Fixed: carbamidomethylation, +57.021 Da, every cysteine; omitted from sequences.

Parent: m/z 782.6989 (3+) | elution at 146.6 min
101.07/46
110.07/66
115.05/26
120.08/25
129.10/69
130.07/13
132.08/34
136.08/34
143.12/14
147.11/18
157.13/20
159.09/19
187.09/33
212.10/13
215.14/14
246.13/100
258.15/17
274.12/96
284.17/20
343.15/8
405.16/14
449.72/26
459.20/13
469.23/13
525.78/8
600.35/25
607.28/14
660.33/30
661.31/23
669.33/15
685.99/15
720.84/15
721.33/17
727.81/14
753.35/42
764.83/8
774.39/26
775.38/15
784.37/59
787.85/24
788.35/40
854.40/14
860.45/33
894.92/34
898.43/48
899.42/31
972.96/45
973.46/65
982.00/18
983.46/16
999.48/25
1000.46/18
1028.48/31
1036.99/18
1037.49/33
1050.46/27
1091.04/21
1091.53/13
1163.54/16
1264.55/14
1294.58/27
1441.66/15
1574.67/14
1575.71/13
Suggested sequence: SWQGVTIYFSGHETPGEGEHK
Probability correct: 99%
Other candidates: none
Formula: C105H148N28O34; Backbone bonds with an ion: 11 of 20; Residues whose order the peaks leave open: S1-W2, T6-I7, Y8-F9, S10-H12, P15-E19
Peak labels: immonium Q (101.07) | immonium H (110.07) | immonium F (120.08) | y1-H2O (129.10) | immonium Y (136.08) | y1 (147.11) | immonium W (159.09) | a2 (246.13) | internal-GVT (258.15) | b2 (274.12) | y2 (284.17) | b4 (459.20) | y7 (753.35) | y14^2 (787.85) | y14^2 M+1 (788.35) | y8 (854.40) | y16^2 (894.92) | y18^2 (972.96) | y18^2 M+1 (973.46) | y9 (983.46) | y19-NH3^2 (1028.48) | y19^2 (1036.99) | y19^2 M+1 (1037.49) | y12 (1264.55) | y14 (1574.67) | b14-H2O (1575.71)

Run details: The sample is from Homo sapiens. The sample: material: cells; extract: HLA class I bound peptides (immunoprecipitation); fraction: SCX fraction 3. Dissociation method: HCD.